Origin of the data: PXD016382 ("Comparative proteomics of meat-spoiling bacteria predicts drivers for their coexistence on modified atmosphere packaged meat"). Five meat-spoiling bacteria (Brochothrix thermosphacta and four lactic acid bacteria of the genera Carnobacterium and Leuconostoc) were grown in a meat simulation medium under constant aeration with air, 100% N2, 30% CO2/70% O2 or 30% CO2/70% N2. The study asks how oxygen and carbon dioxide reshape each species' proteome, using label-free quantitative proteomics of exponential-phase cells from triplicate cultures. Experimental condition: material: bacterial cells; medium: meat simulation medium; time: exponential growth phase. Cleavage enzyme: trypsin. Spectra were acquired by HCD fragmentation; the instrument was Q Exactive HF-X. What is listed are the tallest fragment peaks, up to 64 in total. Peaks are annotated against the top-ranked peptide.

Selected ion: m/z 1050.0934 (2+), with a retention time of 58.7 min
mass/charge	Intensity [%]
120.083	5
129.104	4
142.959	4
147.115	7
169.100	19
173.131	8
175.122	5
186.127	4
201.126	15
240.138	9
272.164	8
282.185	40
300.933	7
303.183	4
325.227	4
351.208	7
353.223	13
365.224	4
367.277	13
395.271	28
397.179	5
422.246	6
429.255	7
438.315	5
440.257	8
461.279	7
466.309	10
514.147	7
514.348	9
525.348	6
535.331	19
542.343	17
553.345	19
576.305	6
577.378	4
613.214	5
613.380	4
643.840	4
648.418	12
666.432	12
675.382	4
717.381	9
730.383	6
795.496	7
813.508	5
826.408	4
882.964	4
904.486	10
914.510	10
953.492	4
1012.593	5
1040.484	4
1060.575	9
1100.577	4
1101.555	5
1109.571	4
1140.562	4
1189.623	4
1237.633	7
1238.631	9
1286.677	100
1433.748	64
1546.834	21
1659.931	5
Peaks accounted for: y1 at 147.115, y4 at 461.279, y5 at 576.305, y6 at 675.382, y8 at 904.486, y10 at 1060.575, y11 at 1189.623, y12 at 1286.677, y12(2+) at 643.840, y13 at 1433.748, y13(2+) at 717.381, y14 at 1546.834, y15 at 1659.931, y17(2+) at 914.510, b2 at 201.126, b3 at 272.164, b5 at 440.257, b6 at 553.345, b7 at 666.432, b8 at 813.508, y1-H2O at 129.104, b4-H2O at 351.208, b5-H2O at 422.246, b6-H2O at 535.331, b7-H2O at 648.418, b8-H2O at 795.496, a2 at 173.131, a6 at 525.348, int. AP at 169.100, int. APA at 240.138, int. PAL at 282.185, int. APAL at 353.223, int. PALI at 395.271, int. PALIF at 542.343, immonium F at 120.083
Interpretation: TVAPALIFPEGVTQVDSNIK (very high, 99%)
Modified residues: none | Calculated mass: 2098.1310 Da | Matched intensity: 77% | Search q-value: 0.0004 | From protein: Gluconeogenesis factor (mgfK, A0A291KGG2) | Location: 259-278 | Residues the ladder does not order: T1-V2, P4-A5, G11-V12, T13-Q14, S17-I19